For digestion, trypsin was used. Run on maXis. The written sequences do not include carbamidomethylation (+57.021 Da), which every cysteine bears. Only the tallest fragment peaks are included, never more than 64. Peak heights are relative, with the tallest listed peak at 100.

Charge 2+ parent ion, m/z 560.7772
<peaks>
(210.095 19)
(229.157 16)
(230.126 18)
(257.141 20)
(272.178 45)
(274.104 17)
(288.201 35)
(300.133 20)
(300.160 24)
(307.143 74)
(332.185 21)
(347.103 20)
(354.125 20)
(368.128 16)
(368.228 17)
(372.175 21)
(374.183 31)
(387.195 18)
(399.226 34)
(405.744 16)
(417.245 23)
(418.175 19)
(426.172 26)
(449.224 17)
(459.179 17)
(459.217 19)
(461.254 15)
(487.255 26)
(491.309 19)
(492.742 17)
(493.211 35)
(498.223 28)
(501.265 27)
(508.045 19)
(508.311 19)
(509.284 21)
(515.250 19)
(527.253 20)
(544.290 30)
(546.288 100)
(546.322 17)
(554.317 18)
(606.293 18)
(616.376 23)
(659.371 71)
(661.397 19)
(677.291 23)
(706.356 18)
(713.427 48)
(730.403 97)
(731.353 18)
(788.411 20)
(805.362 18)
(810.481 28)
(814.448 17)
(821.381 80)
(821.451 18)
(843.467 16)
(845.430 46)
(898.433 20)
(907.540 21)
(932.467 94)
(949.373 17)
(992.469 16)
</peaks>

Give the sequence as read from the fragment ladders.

A precursor at m/z 560.7772 with charge 2+ means a neutral mass of 1119.540 Da.

The y ions, taken from the C-terminus, build up from water plus a proton (19.018):
y2 288.201: +269.183 = a gap consistent with L/I + R
y3 417.245: +129.044 = E
y4 546.288: +129.043 = E
y5 659.371: +113.083 = L/I
y6 730.403: +71.032 = A
y7 845.430: +115.027 = D
y8 932.467: +87.037 = S
Beyond the last y ion, up to the whole peptide (MH+): 188.08 = a gap consistent with G + M, or S + T

That gives <188.08>SDALEE<269.183>; these steps do not settle the rest. Each L may be isoleucine.

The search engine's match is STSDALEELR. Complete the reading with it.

ST accounts for the 188.08 gap (calc. 188.080).
LR accounts for the 269.183 gap (calc. 269.185).
Total: 1119.541 Da calculated, 1119.540 Da from the precursor.

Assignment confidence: 99%
Ions assigned: 274.104 is internal SDA; 288.201 is y2+; 372.175 is internal LEE; 417.245 is y3+; 546.288 is y4+; 659.371 is y5+; 730.403 is y6+; 845.430 is y7+; 932.467 is y8+